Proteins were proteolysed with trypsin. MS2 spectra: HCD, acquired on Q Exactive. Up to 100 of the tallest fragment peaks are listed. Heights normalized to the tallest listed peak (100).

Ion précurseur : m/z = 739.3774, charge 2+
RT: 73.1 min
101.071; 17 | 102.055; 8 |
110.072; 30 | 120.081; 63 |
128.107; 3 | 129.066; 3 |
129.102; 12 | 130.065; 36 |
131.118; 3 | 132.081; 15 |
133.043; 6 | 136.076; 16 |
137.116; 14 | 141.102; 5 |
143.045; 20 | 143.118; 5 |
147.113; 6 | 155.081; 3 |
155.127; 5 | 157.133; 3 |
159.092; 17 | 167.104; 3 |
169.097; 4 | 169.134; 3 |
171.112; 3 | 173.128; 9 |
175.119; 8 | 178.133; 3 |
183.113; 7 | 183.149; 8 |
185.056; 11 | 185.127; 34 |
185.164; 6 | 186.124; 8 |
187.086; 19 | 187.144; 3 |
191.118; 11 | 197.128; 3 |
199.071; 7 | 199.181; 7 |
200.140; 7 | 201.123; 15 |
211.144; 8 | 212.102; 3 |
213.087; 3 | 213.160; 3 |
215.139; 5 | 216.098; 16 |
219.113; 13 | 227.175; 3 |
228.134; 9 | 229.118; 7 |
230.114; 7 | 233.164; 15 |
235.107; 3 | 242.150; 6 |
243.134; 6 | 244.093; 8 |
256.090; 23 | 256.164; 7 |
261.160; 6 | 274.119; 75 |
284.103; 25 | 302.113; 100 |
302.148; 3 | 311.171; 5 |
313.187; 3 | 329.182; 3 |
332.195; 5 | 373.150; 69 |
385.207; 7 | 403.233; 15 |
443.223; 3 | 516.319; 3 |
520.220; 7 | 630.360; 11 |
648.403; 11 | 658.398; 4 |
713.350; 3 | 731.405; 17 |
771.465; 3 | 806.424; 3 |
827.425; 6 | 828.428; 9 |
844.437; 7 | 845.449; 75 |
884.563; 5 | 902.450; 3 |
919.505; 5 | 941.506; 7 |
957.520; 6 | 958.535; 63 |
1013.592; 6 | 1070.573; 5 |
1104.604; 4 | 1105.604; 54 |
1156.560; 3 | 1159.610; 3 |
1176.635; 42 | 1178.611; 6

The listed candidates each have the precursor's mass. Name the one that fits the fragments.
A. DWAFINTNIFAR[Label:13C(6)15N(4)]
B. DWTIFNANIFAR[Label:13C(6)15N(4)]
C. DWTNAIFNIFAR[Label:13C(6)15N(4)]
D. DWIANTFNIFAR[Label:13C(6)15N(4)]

The answer is DWAFINTNIFAR[Label:13C(6)15N(4)], option A.

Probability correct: 0.99
Annotation: 120.081 [imm(F)], 159.092 [imm(W)], 185.127 [y1], 191.118 [internal AF-CO], 200.140 [internal IN-CO], 216.098 [internal NT], 219.113 [internal AF], 228.134 [internal IN], 233.164 [internal FI-CO], 256.164 [y2], 261.160 [internal FI], 274.119 [a2], 284.103 [b2-H2O], 302.113 [b2], 311.171 [internal INT-H2O], 329.182 [internal INT], 332.195 [internal AFI], 373.150 [b3], 403.233 [y3], 443.223 [internal INTN], 516.319 [y4], 520.220 [b4], 630.360 [y5], 731.405 [y6], 828.428 [y7-NH3], 845.449 [y7], 941.506 [y8-NH3], 958.535 [y8], 1105.604 [y9], 1159.610 [y10-NH3], 1176.635 [y10]